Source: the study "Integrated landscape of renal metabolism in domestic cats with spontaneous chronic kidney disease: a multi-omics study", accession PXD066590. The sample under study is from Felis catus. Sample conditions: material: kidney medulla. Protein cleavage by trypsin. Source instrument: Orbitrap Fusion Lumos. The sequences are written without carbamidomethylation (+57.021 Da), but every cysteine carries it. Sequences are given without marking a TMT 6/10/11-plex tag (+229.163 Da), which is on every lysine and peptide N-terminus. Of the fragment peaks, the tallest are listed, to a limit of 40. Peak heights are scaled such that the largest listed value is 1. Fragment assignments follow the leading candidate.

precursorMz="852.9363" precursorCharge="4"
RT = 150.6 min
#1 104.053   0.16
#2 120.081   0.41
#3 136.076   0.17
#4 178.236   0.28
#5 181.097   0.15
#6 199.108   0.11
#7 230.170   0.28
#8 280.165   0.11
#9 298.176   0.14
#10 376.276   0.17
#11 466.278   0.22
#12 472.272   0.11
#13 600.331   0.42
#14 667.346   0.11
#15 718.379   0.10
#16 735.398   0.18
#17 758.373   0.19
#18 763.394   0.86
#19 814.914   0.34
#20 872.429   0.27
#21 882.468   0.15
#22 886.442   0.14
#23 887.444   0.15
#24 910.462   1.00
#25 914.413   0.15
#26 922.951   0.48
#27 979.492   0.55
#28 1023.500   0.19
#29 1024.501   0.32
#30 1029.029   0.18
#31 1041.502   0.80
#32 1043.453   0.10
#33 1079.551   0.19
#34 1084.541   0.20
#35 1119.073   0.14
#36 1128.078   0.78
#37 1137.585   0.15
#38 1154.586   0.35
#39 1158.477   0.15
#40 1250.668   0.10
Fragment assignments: 376.276 is y1 +K, 667.346 is y3 +CM, 914.413 is y5 +SC, 1043.453 is y6 +E, 1158.477 is y7 +D, 758.373 is y8++ +K, 814.914 is y9++ +I, 872.429 is y10++ +D, 922.951 is y11++ +T, 979.492 is y12++ +I, 1029.029 is y13++ +V, 1079.551 is y14++ +T, 1128.078 is y15++ +P, 472.272 is b2 +NQ, 600.331 is b4 +AG, 763.394 is b5 +Y, 910.462 is b6 +F, 1041.502 is b7 +M, 1154.586 is b8 +L, 1119.073 is y15-H2O++, 1023.500 is b7-H2O, 735.398 is a5, 882.468 is a6, 181.097 is int PT-H2O, 199.108 is int PT, 280.165 is int PTV-H2O, 298.176 is int PTV, 104.053 is Imm-M, 120.081 is Imm-F, 136.076 is Imm-Y, 230.170 is tag ion
Peptide matches:
1. NQAGYFMLPTVITDIKDESCCMK	99%
Mods: only the fixed ones | Formula: C140[13C]12H245N32[15N]3O44S4 | Calculated monoisotopic mass: 3407.7206 Da | Precursor mass error: -1.3 ppm | Cleavages seen: 18 of 22 | Protein match: Aldehyde dehydrogenase domain-containing protein (ALDH8A1, A0ABI7X8L8) | Species: Felis catus | Precursor neutral mass: 3407.716 Da | Order taken from the database: N1-Q2, A3-G4, S19-C20, C21-M22